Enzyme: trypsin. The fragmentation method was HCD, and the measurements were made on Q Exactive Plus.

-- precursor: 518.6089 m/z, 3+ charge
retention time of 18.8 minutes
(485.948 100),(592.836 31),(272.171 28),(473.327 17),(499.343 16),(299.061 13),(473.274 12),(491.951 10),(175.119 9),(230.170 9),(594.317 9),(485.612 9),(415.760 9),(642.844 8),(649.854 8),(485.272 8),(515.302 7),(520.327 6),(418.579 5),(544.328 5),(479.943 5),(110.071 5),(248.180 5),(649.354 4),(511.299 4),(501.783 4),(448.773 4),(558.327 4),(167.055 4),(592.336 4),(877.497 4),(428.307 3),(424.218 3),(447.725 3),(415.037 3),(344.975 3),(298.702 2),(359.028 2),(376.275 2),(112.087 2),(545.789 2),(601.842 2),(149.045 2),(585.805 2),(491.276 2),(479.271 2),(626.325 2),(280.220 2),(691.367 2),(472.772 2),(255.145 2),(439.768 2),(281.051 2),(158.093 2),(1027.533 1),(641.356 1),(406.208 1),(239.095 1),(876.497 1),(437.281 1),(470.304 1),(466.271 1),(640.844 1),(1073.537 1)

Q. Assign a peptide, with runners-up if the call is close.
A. [+229.1629]-K[+229.1629]QDDGLS[+79.9663]PR
Assignment confidence: near certain, 99%

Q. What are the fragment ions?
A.
175.119,y1
272.171,y2
415.760,b3 2+
473.274,b4 2+
501.783,b5 2+
558.327,b6 2+
158.093,y1-NH3
255.145,y2-NH3
511.299,y5-H3PO4
626.325,y6-H3PO4
592.836,b7-H3PO4 2+
485.948,precursor-H3PO4 3+
112.087,imm R-NH3
230.170,tag ion

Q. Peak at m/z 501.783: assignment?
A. The ion b5 2+ gives the peak at m/z 501.783; it corresponds to the first 5 residues (KQDDG), charge 2+.

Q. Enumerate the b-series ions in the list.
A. b3, b4, b5 and b6.

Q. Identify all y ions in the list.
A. y1 and y2.

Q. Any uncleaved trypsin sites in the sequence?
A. 1 left uncut: after K1.